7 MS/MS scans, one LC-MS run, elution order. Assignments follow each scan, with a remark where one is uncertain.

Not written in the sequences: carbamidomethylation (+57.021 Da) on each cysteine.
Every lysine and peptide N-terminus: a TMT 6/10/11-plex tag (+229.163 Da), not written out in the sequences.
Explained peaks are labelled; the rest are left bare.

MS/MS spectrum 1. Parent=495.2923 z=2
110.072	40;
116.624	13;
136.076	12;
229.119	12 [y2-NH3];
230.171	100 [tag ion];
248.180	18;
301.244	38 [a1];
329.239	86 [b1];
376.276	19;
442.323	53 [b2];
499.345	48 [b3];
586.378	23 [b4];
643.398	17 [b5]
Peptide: VIGSGTNL, almost certain
Elemental formula: C40[13C]4H77N10[15N]O14 | Bonds covered: 5 of 7 | Precursor neutral mass: 988.570 Da | Termini: one end was not made by the enzyme

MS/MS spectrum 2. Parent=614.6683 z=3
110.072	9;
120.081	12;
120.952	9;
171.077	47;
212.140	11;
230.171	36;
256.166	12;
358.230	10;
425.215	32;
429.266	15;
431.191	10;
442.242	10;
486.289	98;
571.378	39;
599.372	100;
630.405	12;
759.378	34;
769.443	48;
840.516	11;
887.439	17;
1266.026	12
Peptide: unidentified
Precursor neutral mass: 1840.983 Da

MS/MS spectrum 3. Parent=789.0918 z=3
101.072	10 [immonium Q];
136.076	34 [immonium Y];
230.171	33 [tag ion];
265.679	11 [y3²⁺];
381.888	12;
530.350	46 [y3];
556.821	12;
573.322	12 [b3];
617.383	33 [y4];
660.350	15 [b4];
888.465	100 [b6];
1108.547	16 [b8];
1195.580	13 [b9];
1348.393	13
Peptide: SQQSLDYGSQLVGGVSPGK, highly likely
Elemental formula: C97[13C]8H171N25[15N]2O34 | Bonds covered: 7 of 18 | Precursor neutral mass: 2364.254 Da | Termini: one end was not made by the enzyme

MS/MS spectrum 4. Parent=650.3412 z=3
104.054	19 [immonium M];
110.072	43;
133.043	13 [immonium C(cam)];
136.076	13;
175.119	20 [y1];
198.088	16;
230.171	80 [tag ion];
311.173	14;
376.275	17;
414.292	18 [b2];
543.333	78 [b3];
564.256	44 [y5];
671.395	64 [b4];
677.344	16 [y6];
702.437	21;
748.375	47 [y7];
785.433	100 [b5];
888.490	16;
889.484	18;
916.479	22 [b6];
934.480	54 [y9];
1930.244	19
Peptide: IAEQNMVSVAIGCATR, almost certain
Elemental formula: C78[13C]4H142N23[15N]O26S2 | Bonds covered: 10 of 15 | Precursor neutral mass: 1948.002 Da | Termini: one end was not made by the enzyme

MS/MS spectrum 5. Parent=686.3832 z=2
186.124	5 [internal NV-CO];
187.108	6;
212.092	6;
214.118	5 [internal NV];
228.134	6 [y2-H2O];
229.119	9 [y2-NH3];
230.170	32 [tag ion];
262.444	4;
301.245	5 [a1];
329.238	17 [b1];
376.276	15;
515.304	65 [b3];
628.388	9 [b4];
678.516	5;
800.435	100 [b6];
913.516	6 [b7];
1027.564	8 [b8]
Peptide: VADIGDINVNL, almost certain
Elemental formula: C57[13C]4H103N14[15N]O20 | Bonds covered: 6 of 10 | Precursor neutral mass: 1370.752 Da | Termini: one end was not made by the enzyme

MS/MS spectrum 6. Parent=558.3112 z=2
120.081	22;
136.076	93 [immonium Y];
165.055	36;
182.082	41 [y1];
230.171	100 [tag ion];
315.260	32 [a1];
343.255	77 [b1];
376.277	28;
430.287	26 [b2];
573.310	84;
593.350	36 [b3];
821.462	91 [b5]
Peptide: LSYLDLY, almost certain
Elemental formula: C51[13C]4H83N8[15N]O15 | Bonds covered: 5 of 6 | Precursor neutral mass: 1114.608 Da | Termini: one end was not made by the enzyme

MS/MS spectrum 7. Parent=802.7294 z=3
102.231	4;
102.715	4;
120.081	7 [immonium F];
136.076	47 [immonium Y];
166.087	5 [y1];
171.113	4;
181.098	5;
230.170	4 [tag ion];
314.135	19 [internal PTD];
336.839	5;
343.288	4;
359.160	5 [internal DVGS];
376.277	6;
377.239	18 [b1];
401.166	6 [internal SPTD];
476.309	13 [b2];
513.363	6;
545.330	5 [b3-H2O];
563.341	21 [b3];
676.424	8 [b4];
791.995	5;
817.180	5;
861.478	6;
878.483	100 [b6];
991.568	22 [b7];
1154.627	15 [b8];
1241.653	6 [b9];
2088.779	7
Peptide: FVSISDLYSPTDVGSDSQIF, highly likely
Elemental formula: C106[13C]4H165N22[15N]O37 | Bonds covered: 9 of 19 | Precursor neutral mass: 2405.166 Da | Termini: one end was not made by the enzyme

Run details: The material is from Danio rerio. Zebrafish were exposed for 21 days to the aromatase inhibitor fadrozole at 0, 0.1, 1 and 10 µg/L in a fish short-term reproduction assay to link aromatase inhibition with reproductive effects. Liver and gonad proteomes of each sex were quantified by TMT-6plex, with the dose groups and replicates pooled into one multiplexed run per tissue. Recorded for this sample: material: liver; time: 21 days exposure. Digested with trypsin. Spectra from Q Exactive.